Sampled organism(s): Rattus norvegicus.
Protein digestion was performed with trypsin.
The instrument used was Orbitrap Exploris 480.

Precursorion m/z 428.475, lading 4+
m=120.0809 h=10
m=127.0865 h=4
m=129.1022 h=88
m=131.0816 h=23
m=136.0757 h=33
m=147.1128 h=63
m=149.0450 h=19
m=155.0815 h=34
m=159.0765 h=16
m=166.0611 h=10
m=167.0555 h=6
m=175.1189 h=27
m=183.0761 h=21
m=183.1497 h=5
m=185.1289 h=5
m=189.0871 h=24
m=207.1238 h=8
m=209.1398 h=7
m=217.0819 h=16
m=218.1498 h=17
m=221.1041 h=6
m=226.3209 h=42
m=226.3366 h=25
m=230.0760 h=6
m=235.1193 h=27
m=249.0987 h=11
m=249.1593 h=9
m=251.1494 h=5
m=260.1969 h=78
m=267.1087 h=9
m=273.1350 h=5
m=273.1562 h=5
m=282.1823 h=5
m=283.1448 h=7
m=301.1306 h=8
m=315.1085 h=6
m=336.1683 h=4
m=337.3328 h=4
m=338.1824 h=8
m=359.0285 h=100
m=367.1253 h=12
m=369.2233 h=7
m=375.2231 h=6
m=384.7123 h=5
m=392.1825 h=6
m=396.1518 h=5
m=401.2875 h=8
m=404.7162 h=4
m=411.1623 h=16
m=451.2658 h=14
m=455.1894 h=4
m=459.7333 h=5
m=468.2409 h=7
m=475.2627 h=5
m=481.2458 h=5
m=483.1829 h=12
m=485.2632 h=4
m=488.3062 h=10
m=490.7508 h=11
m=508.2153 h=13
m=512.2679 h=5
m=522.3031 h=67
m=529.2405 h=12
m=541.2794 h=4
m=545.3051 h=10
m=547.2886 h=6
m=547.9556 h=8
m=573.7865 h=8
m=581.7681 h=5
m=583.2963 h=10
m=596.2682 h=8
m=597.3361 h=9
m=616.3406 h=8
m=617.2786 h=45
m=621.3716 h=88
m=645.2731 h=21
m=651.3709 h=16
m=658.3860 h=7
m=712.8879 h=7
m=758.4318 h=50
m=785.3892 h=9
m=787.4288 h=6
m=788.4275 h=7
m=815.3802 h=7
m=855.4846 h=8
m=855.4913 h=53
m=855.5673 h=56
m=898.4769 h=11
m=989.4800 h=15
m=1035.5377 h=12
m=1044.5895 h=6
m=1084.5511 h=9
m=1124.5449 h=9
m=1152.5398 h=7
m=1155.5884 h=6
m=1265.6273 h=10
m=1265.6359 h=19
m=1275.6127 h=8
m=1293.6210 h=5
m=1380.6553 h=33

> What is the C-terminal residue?
It is lysine (K).

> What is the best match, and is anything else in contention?
ASEEHLKQHYIDLK (prob. 0.99)

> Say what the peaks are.
y1 = 147.11, y2 = 260.20, y3 = 375.22, y4 = 488.31, y5 = 651.37, y6 = 788.43, y8 = 1044.59, y11 3+ = 475.26, y13 3+ = 547.29, b2 = 159.08, y1-H2O = 129.10, y7-H2O = 898.48, a2 = 131.08, Imm-Y = 136.08
Probably co-isolated: QADNPHVALYR (3+, m/z 428.55): y1 = 175.12, y2 = 338.18, y3 = 451.27, y4 = 522.30, y5 = 621.37, y6 = 758.43, y7 = 855.48, y9 = 1084.55, y10 = 1155.59